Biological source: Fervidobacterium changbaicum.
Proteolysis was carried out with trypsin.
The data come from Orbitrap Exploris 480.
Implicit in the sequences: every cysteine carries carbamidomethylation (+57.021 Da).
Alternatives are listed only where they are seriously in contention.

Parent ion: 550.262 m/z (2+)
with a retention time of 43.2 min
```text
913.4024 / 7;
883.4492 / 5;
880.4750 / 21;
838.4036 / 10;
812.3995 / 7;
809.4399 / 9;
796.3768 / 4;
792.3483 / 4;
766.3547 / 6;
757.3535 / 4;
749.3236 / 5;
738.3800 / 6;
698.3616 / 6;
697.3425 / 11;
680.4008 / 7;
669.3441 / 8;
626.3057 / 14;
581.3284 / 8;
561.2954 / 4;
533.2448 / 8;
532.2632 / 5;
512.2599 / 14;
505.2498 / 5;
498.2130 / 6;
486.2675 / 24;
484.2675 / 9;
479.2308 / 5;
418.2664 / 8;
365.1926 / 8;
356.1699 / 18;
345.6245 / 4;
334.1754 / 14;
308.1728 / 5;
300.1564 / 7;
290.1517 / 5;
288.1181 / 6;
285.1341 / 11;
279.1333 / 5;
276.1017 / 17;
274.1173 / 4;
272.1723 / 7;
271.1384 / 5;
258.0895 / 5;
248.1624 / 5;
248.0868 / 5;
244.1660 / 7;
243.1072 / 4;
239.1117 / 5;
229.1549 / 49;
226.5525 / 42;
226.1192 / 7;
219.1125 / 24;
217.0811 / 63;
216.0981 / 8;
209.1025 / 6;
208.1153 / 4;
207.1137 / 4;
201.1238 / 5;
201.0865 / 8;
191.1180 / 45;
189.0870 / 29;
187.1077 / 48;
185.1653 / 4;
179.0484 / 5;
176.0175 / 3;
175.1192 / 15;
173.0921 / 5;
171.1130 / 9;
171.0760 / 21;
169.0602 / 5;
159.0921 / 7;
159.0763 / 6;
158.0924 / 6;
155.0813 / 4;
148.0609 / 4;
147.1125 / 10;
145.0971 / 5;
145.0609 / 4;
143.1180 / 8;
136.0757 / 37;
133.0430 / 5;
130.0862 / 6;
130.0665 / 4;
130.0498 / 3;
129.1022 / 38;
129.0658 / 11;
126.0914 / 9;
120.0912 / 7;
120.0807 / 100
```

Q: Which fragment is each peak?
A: y2 +PA = 187.1077; y3 +F = 334.1754; y7 = 698.3616; y8 +N = 812.3995; y9 +A = 883.4492; b2 +TD = 217.0811; b3 +A = 288.1181; b8 = 766.3547; b8-NH3 = 749.3236; a2 = 189.0870; int(ANG) = 243.1072; int(NGV) = 271.1384; int(VAH) = 308.1728; int(AHF) = 356.1699; int(GVAH) = 365.1926; imm(F) = 120.0807

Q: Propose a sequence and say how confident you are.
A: TDANGVAHFPA
Confidence in the match: 98%

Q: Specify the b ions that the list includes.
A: b2, b3 and b8.

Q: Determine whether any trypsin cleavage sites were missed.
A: Zero missed sites.